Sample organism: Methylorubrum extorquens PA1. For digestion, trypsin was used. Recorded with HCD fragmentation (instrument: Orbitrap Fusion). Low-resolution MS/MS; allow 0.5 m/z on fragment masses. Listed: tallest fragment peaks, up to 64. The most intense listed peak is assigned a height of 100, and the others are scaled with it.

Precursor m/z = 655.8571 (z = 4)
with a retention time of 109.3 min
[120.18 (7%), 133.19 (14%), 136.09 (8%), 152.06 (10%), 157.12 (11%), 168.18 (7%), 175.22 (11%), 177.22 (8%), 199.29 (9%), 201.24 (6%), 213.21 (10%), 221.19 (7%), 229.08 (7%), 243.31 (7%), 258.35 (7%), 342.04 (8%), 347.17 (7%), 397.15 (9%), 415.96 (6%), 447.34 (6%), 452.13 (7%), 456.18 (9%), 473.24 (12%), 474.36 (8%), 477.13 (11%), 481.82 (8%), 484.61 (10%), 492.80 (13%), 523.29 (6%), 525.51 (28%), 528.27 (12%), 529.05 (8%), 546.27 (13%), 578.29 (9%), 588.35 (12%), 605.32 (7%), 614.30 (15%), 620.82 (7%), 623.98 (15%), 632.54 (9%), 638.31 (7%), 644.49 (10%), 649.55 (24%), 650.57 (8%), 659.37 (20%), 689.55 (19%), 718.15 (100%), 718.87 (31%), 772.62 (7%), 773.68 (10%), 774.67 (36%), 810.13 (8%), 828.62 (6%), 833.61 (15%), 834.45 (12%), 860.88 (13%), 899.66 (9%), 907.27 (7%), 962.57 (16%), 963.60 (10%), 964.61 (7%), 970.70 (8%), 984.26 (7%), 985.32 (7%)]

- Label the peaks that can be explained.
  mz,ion
120.18,imm. F
157.12,y1-H2O
175.22,y1
447.34,b4
477.13,y4
481.82,y9++
528.27,b5-H2O
546.27,b5
578.29,y5
588.35,y11++
623.98,y12++
649.55,y6
650.57,y6 13C
659.37,b6
689.55,y13++
718.15,y14++
772.62,b7
774.67,y15++
810.13,y16++
833.61,y8
860.88,y17++
962.57,y9
963.60,y9 13C

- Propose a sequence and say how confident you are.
  IGFEVLIETALGMANVEAIATSSKR
Estimated confidence: very strong

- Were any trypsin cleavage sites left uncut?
  Yes, 1: after K24.

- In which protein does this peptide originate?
  CoA ester lyase (mclA, P71503), residues 133 to 157.